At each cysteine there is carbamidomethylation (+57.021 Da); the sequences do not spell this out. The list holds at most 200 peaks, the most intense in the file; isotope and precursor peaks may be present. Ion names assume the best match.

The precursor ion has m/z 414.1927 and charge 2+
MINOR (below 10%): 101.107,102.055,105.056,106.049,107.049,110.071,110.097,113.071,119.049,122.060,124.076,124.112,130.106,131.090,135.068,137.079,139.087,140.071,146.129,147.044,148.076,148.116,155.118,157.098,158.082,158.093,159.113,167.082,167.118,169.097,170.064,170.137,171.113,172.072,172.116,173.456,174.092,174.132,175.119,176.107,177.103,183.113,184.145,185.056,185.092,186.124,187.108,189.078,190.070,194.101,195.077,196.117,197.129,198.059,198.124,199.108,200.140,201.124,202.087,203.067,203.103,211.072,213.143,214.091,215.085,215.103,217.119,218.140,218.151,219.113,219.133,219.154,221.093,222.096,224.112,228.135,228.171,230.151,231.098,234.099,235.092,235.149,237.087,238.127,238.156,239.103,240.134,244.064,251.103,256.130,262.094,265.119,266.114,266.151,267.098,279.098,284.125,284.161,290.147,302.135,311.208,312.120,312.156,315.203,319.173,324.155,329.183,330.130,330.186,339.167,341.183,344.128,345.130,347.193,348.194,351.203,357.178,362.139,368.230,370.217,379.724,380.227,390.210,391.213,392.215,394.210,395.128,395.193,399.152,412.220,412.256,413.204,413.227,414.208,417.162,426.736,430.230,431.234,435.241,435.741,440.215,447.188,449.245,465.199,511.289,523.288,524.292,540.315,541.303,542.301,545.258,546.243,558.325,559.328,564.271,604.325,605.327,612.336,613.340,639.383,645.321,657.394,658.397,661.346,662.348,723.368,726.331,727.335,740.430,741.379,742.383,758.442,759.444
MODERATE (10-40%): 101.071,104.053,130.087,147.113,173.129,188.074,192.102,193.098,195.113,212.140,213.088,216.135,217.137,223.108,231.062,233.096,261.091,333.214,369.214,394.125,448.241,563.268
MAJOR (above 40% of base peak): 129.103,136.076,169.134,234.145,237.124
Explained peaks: 147.113: y(1), 234.145: y(2), 333.214: y(3), 448.241: y(4), 563.268: y(5), 726.331: y(6), 265.119: b(2), 129.103: y(1)-H2O, 130.087: y(1)-NH3, 216.135: y(2)-H2O, 217.119: y(2)-NH3, 315.203: y(3)-H2O, 430.230: y(4)-H2O, 545.258: y(5)-H2O, 546.243: y(5)-NH3, 362.139: b(3)-H2O, 237.124: a(2), 284.125: int. DVS-H2O, 302.135: int. DVS, 330.130: int. DDV, 394.125: int. YDD, 417.162: int. DDVS, 101.107: Imm-K, 136.076: Imm-Y, 130.106: y(1)-H2O M+1, 131.090: y(1)-NH3 M+1, 137.079: Imm-Y M+1, 148.116: y(1) M+1, 235.149: y(2) M+1, 238.127: a(2) M+1, 395.128: int. YDD M+1, 431.234: y(4)-H2O M+1, 449.245: y(4) M+1, 564.271: y(5) M+1, 727.335: y(6) M+1
ID: TYDDVSK [high]
PTMs: none | Intensity explained: 43% | Cleavages seen: 6 of 6 | Order not shown by the fragments: none

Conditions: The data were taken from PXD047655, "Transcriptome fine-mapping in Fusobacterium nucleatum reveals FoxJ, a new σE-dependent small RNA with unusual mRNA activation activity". The material is from Fusobacterium nucleatum subsp. nucleatum ATCC 23726. Digestion enzyme: trypsin. Instrument and fragmentation method: Orbitrap Fusion, HCD.